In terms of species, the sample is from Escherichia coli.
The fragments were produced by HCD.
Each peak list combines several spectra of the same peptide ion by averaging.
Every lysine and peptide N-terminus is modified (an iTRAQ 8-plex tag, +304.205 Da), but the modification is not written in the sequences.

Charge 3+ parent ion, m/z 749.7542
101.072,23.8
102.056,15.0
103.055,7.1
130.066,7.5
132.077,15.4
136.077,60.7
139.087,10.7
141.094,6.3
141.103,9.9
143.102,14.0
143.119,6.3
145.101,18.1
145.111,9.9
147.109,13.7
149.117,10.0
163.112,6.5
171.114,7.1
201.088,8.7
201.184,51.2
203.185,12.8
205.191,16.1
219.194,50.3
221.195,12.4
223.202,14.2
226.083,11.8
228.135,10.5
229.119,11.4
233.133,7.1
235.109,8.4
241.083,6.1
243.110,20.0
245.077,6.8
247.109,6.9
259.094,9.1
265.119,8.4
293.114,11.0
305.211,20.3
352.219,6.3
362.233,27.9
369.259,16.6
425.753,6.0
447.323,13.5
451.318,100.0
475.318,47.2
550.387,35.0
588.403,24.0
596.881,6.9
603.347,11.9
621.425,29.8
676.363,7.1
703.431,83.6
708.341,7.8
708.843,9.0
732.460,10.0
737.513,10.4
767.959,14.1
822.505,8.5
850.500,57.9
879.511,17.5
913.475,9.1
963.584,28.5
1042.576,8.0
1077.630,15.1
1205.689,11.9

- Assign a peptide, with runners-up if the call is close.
  GIIDFLNQYEEAVK
Posterior probability: 99%
Runners-up: none in contention

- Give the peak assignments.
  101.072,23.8 [immonium Q]
102.056,15.0 [immonium E]
103.055,7.1 [?]
130.066,7.5 [?]
132.077,15.4 [?]
136.077,60.7 [immonium Y]
139.087,10.7 [?]
141.094,6.3 [?]
141.103,9.9 [?]
143.102,14.0 [?]
143.119,6.3 [internal AV-CO]
145.101,18.1 [?]
145.111,9.9 [?]
147.109,13.7 [?]
149.117,10.0 [?]
163.112,6.5 [?]
171.114,7.1 [internal AV]
201.088,8.7 [internal EA]
201.184,51.2 [?]
203.185,12.8 [?]
205.191,16.1 [?]
219.194,50.3 [?]
221.195,12.4 [?]
223.202,14.2 [?]
226.083,11.8 [?]
228.135,10.5 [internal LN]
229.119,11.4 [internal ID]
233.133,7.1 [?]
235.109,8.4 [?]
241.083,6.1 [internal EE-H2O]
243.110,20.0 [internal NQ]
245.077,6.8 [?]
247.109,6.9 [?]
259.094,9.1 [internal EE]
265.119,8.4 [internal YE-CO]
293.114,11.0 [internal YE]
305.211,20.3 [cleaved tag]
352.219,6.3 [?]
362.233,27.9 [b1]
369.259,16.6 [?]
425.753,6.0 [?]
447.323,13.5 [a2]
451.318,100.0 [y1]
475.318,47.2 [b2]
550.387,35.0 [y2]
588.403,24.0 [b3]
596.881,6.9 [?]
603.347,11.9 [?]
621.425,29.8 [y3]
676.363,7.1 [?]
703.431,83.6 [b4]
708.341,7.8 [?]
708.843,9.0 [?]
732.460,10.0 [y4-H2O]
737.513,10.4 [?]
767.959,14.1 [?]
822.505,8.5 [a5]
850.500,57.9 [b5]
879.511,17.5 [y5]
913.475,9.1 [?]
963.584,28.5 [b6]
1042.576,8.0 [y6]
1077.630,15.1 [b7]
1205.689,11.9 [b8]

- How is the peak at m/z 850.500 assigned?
  The identity of the m/z 850.500 peak is b5: the first 5 residues (GIIDF), charge 1+.